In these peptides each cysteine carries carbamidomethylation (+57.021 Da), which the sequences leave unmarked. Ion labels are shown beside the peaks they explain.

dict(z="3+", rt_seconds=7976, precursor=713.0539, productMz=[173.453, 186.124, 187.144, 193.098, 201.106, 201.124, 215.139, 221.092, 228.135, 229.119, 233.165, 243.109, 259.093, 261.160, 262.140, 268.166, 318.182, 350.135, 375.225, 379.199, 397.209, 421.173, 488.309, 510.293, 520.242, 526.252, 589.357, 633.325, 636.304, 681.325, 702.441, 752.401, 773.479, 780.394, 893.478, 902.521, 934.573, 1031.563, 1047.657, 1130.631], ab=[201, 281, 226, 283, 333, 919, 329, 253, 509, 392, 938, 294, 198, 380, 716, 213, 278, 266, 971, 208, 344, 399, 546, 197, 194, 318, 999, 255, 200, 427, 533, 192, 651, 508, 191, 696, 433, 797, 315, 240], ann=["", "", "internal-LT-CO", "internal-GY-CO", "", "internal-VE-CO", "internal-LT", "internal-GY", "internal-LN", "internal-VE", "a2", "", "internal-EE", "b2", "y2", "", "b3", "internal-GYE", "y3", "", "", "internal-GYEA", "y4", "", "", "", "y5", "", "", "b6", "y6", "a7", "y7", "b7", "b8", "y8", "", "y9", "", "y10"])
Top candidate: FLGYEAVLNVEEALTILDK
Probability: 0.99
Calculated monoisotopic mass: 2136.1354 Da
Precursor error: +2.1 ppm
Matched intensity: 77%
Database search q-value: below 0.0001
Protein: PH domain-containing protein (HMPREF0397_0053, D5RA18)
Protein positions: 13-31
Protein's organism: Fusobacterium nucleatum
Order not shown by the fragments: F1-L2, Y4-A6, D18-K19

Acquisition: The biological material was derived from Fusobacterium nucleatum subsp. nucleatum ATCC 23726. Proteins were subjected to digestion with trypsin. The mass spectrometer used was Orbitrap Fusion, with HCD as the fragmentation method.